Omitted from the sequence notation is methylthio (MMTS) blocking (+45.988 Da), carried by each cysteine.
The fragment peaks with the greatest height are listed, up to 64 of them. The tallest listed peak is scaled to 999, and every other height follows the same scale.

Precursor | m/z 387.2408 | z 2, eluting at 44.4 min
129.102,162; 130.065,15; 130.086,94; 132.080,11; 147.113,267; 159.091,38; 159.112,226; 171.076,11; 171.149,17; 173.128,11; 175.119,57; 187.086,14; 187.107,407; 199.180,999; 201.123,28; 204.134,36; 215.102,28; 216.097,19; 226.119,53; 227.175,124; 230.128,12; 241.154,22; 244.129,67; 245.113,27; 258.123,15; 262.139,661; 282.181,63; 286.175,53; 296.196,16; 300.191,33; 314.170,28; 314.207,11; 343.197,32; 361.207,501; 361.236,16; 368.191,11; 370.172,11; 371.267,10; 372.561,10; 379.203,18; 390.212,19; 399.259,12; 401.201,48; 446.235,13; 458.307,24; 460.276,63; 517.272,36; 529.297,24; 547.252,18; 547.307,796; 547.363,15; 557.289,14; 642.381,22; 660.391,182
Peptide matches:
* LISVVDK (prob. 0.99)
Modified residues: none | Calculated mass: 772.4695 Da | Mass error: -3.1 ppm | Explained intensity: 90% | Cleavages seen: 6 of 6 | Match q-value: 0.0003 | Observed mass: 772.467 Da
Assigned peaks:
mz,ion
147.113,y1
262.139,y2
361.207,y3
460.276,y4
547.307,y5
660.391,y6
227.175,b2
314.207,b3
129.102,y1-H2O
130.086,y1-NH3
244.129,y2-H2O
245.113,y2-NH3
343.197,y3-H2O
529.297,y5-H2O
642.381,y6-H2O
296.196,b3-H2O
199.180,a2
159.112,internal SV-CO
173.128,internal IS-CO
187.107,internal SV
201.123,internal IS
215.102,internal VD
282.181,internal ISV-H2O
286.175,internal SVV
300.191,internal ISV
314.170,internal VVD
399.259,internal ISVV
401.201,internal SVVD

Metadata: The sample analysed here came from Marchantia polymorpha. The digestion used trypsin. Instrument: Orbitrap Exploris 480; fragmentation: HCD.